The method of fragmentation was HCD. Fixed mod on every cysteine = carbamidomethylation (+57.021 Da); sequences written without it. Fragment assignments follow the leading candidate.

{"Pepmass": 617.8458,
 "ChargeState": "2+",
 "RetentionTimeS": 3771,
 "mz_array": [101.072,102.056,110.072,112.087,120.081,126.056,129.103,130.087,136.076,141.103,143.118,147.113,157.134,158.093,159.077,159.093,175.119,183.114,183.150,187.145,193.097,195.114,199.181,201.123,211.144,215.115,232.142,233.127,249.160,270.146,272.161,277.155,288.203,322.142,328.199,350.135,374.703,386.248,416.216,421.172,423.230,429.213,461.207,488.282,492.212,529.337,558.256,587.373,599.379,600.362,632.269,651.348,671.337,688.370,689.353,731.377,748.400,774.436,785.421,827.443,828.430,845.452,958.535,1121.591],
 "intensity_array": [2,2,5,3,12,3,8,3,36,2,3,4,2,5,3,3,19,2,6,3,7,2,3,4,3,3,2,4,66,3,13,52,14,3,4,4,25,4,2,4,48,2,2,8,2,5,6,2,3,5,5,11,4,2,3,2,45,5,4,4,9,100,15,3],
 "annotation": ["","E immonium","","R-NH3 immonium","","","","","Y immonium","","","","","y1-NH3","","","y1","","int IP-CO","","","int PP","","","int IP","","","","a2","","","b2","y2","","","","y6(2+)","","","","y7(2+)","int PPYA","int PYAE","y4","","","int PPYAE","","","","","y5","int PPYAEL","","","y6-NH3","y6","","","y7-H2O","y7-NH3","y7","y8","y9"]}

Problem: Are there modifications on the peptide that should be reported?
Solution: No, there is none to report.

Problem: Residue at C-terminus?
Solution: Arginine (R).

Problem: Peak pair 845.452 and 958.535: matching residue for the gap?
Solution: Between the peaks lies a gap of 113.083, matching leucine or isoleucine (L/I), for which the residue mass is 113.084.

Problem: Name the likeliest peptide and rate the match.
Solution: IYIPPYAELR (confident, 99%)

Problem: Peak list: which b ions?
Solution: b2.